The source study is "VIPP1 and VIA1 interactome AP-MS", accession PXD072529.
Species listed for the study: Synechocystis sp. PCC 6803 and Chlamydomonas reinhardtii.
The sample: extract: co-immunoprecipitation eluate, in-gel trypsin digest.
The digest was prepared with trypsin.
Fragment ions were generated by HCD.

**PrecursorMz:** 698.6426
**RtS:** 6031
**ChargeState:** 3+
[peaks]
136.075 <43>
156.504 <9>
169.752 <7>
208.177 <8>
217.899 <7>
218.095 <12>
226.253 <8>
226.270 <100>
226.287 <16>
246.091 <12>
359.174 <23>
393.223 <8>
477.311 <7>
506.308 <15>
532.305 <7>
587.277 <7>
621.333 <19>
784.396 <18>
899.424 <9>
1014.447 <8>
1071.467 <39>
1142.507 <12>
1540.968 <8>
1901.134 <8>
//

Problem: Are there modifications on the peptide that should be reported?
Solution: No, none.

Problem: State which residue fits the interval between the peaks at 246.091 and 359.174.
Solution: Observed 113.083, residue mass 113.084, matched to leucine or isoleucine (L/I).

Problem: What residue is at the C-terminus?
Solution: Arginine [R].

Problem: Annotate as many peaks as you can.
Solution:
- 136.075: immonium Y
- 218.095: a2+
- 246.091: b2+
- 359.174: b3+
- 393.223: y3+
- 506.308: y4+
- 587.277: b5+
- 621.333: y5+
- 784.396: y6+
- 899.424: y7+
- 1014.447: y8+
- 1071.467: y9+
- 1142.507: y10+

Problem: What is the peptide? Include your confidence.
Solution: {"NMLVESDYAGDDYDLFAR": "99%"}

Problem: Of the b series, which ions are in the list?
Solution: b2, b3 and b5.

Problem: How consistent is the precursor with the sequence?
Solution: +0.6 ppm, based on a calculated m/z of 698.6422.

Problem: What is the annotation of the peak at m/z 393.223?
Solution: Ion: y3+. m/z: 393.223. Corresponds to the last 3 residues (FAR), charge 1+.

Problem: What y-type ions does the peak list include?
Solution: y3, y4, y5, y6, y7, y8, y9 and y10.